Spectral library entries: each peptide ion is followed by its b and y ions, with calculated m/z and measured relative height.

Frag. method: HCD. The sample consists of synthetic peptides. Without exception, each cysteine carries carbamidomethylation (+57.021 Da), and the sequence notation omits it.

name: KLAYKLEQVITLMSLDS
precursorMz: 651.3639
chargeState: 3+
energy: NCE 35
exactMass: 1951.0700
mz_values: [106.050, 221.077, 242.186, 313.223, 334.161, 421.193, 476.287, 487.787, 537.321, 593.863, 604.382, 644.387, 700.929, 717.466, 766.449, 809.965, 846.508, 974.567, 1073.635, 1186.719, 1287.767]
intensity_values: [45, 100, 12, 12, 5, 5, 21, 6, 36, 31, 9, 81, 43, 9, 5, 7, 15, 10, 17, 16, 8]
ann: ["y1+", "y2+", "b2+", "b3+", "y3+", "y4+", "b4+", "b8++", "b9++", "b10++", "b5+", "b11++", "b12++", "b6+", "b13++", "b14++", "b7+", "b8+", "b9+", "b10+", "b11+"]

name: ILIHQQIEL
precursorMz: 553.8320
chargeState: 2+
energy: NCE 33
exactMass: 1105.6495
mz_values: [132.102, 227.175, 261.145, 367.221, 423.763, 477.318, 605.377, 733.436, 767.405, 846.520, 880.489, 975.562, 993.573]
intensity_values: [37, 16, 6, 13, 2, 13, 22, 100, 3, 34, 4, 20, 2]
ann: ["y1+", "b2+", "y2+", "b6++", "b7++", "b4+", "b5+", "b6+", "y6+", "b7+", "y7+", "b8+", "y8+"]

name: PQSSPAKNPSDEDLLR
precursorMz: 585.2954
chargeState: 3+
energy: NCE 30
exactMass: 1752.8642
mz_values: [175.119, 226.119, 288.203, 313.151, 400.183, 401.287, 405.709, 472.738, 529.759, 568.273, 593.807, 645.357, 677.852, 696.367, 721.368, 760.384, 764.884, 810.410, 828.913, 847.416, 944.468, 1058.511, 1186.606]
intensity_values: [12, 57, 5, 15, 14, 11, 11, 67, 15, 28, 10, 17, 41, 19, 20, 27, 53, 10, 18, 23, 100, 20, 7]
ann: ["y1+", "b2+", "y2+", "b3+", "b4+", "y3+", "b8++", "y8++", "y9++", "b6+", "y10++", "y5+", "y12++", "b7+", "y13++", "y6+", "y14++", "b8+", "y15++", "y7+", "y8+", "y9+", "y10+"]

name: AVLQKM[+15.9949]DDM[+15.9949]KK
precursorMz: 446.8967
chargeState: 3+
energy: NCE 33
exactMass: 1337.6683
mz_values: [147.113, 171.113, 275.208, 422.243, 464.217, 528.247, 537.270, 584.789, 652.297, 927.427]
intensity_values: [100, 44, 22, 20, 34, 14, 18, 47, 15, 27]
ann: ["y1+", "b2+", "y2+", "y3+", "y7++", "y8++", "y4+", "y9++", "y5+", "y7+"]

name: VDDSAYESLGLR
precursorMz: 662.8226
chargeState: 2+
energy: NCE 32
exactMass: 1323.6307
mz_values: [175.119, 215.103, 288.203, 330.130, 345.224, 417.162, 419.227, 458.309, 488.199, 545.341, 651.262, 674.383, 837.446, 908.484, 995.516, 1110.543, 1225.570]
intensity_values: [11, 27, 2, 18, 16, 6, 1, 9, 5, 41, 1, 55, 100, 43, 33, 42, 29]
ann: ["y1+", "b2+", "y2+", "b3+", "y3+", "b4+", "y7++", "y4+", "b5+", "y5+", "b6+", "y6+", "y7+", "y8+", "y9+", "y10+", "y11+"]

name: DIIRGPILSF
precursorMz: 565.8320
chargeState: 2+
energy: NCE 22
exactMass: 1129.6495
mz_values: [166.086, 229.118, 253.118, 326.692, 342.202, 366.202, 383.235, 439.777, 451.777, 483.293, 498.303, 555.325, 576.339, 633.361, 652.378, 765.462, 789.462, 878.546, 902.546, 965.578]
intensity_values: [30, 7, 84, 1, 1, 14, 3, 15, 3, 30, 8, 2, 1, 4, 1, 42, 6, 100, 12, 35]
ann: ["y1+", "b2+", "y2+", "b6++", "b3+", "y3+", "b7++", "b8++", "y8++", "b9++", "b4+", "b5+", "y5+", "y6+", "b6+", "b7+", "y7+", "b8+", "y8+", "b9+"]

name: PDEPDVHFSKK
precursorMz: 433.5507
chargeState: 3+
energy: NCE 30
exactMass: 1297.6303
mz_values: [147.113, 213.087, 275.208, 323.687, 342.130, 362.240, 373.221, 395.672, 430.735, 439.182, 469.206, 479.261, 509.308, 512.722, 543.783, 554.209, 576.770, 601.296, 646.367, 653.278, 745.436, 790.337, 860.462, 937.405, 957.515, 1024.437]
intensity_values: [26, 53, 4, 35, 57, 13, 83, 16, 3, 2, 3, 100, 49, 2, 7, 47, 8, 45, 15, 12, 6, 3, 4, 2, 17, 1]
ann: ["y1+", "b2+", "y2+", "y5++", "b3+", "y3+", "y6++", "b7++", "y7++", "b4+", "b8++", "y8++", "y4+", "b9++", "y9++", "b5+", "b10++", "y10++", "y5+", "b6+", "y6+", "b7+", "y7+", "b8+", "y8+", "b9+"]

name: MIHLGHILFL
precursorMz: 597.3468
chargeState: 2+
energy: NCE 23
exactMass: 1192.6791
mz_values: [132.102, 245.132, 279.170, 345.181, 382.191, 392.254, 401.723, 458.265, 475.285, 495.275, 505.338, 531.799, 552.296, 689.355, 699.419, 802.439, 812.503, 915.523, 949.562, 1062.592]
intensity_values: [6, 5, 64, 3, 13, 7, 27, 77, 42, 6, 1, 100, 1, 14, 9, 28, 9, 69, 13, 8]
ann: ["y1+", "b2+", "y2+", "b6++", "b3+", "y3+", "b7++", "b8++", "y8++", "b4+", "y4+", "b9++", "b5+", "b6+", "y6+", "b7+", "y7+", "b8+", "y8+", "b9+"]

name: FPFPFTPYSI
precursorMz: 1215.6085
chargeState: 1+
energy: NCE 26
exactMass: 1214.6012
mz_values: [245.128, 392.197, 479.250, 489.250, 580.298, 636.318, 737.366, 824.419, 971.487, 997.482]
intensity_values: [17, 9, 34, 14, 20, 16, 82, 100, 33, 11]
ann: ["b2+", "b3+", "y4+", "b4+", "y5+", "b5+", "b6+", "y7+", "y8+", "b8+"]

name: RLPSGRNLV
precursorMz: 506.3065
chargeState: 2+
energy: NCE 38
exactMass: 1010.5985
mz_values: [118.086, 231.170, 270.192, 334.204, 367.245, 371.714, 391.225, 428.256, 447.767, 454.277, 501.314, 511.299, 558.336, 645.368, 667.400, 742.421, 855.505]
intensity_values: [7, 6, 27, 34, 1, 17, 26, 1, 11, 11, 1, 19, 6, 16, 3, 100, 26]
ann: ["y1+", "y2+", "b2+", "b6++", "b3+", "y7++", "b7++", "y8++", "b8++", "b4+", "y4+", "b5+", "y5+", "y6+", "b6+", "y7+", "y8+"]

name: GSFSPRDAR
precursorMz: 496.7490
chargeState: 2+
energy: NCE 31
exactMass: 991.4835
mz_values: [145.061, 175.119, 246.156, 292.129, 307.672, 351.188, 379.161, 424.722, 468.238, 614.337, 632.315, 747.342, 818.379]
intensity_values: [1, 9, 100, 1, 4, 1, 2, 1, 1, 1, 1, 84, 2]
ann: ["b2+", "y1+", "y2+", "b3+", "y5++", "y6++", "b4+", "y7++", "y8++", "y5+", "b6+", "b7+", "b8+"]

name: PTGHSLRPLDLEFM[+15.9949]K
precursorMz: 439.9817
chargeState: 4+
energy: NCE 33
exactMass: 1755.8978
mz_values: [147.113, 197.098, 199.108, 256.129, 294.148, 358.861, 393.188, 439.570, 441.217, 480.275, 501.266, 520.273, 537.788, 553.956, 570.259, 594.330, 639.350, 658.852, 682.866, 732.386, 751.395]
intensity_values: [51, 16, 10, 3, 12, 37, 7, 14, 33, 14, 7, 9, 100, 20, 15, 30, 5, 23, 13, 10, 5]
ann: ["y1+", "b4++", "b2+", "b3+", "y2+", "b10+++", "b4+", "b12+++", "y3+", "b9++", "y12+++", "y13+++", "b10++", "y14+++", "y4+", "b11++", "y10++", "b12++", "y11++", "b13++", "y12++"]